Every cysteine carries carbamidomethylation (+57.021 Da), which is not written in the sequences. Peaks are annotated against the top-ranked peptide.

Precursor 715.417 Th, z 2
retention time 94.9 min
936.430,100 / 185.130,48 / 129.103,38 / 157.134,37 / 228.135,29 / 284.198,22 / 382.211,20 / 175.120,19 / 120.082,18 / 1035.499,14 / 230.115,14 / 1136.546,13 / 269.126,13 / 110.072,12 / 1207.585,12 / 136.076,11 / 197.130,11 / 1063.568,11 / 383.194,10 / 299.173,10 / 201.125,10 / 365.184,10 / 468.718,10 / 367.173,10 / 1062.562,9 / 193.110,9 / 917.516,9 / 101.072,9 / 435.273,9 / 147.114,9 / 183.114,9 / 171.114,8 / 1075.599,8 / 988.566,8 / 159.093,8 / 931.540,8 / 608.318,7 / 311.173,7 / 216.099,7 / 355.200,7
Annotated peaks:
y2+ +PN	230.115
y3+ +H	367.173
y5+ +QL	608.318
y8+ +PLI	931.540
y9+ +G	988.566
y10+ +S	1075.599
b2+ +AI	185.130
b3+ +V	284.198
a2+	157.134
ASG internal	216.099
SGPL internal	355.200
Imm-Q	101.072
Imm-H	110.072
Peptide: AIVASGPLIQLHPN
Conf.: almost certain
Modifications: none
Bond coverage: 8 of 13
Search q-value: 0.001
Source protein: Acylglycerol lipase (CAALFM_C109980CA, A0A1D8PEQ8)
Protein positions: 146-159
Species: Candida albicans
Termini: one end was not made by the enzyme
Residues whose order the peaks leave open: A1-I2, P7-I9, Q10-L11, P13-N14

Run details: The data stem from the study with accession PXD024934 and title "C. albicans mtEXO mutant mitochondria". The sample derives from Candida albicans. Recorded for this sample: material: isolated mitochondria; extract: FASP trypsin digest. The enzyme used for digestion was trypsin. Measured on LTQ Orbitrap Elite (HCD).